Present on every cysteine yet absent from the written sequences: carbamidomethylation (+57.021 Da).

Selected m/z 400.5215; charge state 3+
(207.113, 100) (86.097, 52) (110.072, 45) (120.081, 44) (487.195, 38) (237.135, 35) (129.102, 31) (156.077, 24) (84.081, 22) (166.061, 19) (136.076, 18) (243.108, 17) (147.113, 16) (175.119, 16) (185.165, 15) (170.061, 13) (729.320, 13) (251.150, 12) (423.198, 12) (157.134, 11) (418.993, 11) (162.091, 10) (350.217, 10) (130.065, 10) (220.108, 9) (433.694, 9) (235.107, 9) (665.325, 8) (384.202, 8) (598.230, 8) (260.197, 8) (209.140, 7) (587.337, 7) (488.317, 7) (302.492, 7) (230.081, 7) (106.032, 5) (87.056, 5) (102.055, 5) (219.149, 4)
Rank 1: SFVHLEPM[Oxidation]SH, probability 95%
Molecular formula: C53H78N14O16S | Calculated mass: 1198.5441 Da | Protein's organism: Homo sapiens | Observed mass: 1198.543 Da | Cleavage: one end was not made by the enzyme
Interpreted peaks: 156.077: y1; 243.108: y2; 487.195: y4; 729.320: y6; 433.694: y7^2; 235.107: b2; 423.198: y4-CH4SO; 598.230: y5-H2O; 665.325: y6-CH4SO; 207.113: a2; 209.140: internal VH-CO; 237.135: internal VH; 251.150: internal HL; 350.217: internal VHL; 384.202: internal FVH; 86.097: L/I immonium; 102.055: E immonium; 110.072: H immonium; 120.081: F immonium

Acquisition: Sampled organism(s): Homo sapiens. Conditions of this sample: material: depleted plasma; treatment: adalimumab; clinical group: axial spondyloarthritis, non-responder. Proteolytic enzyme: trypsin. Instrument used: Q Exactive HF.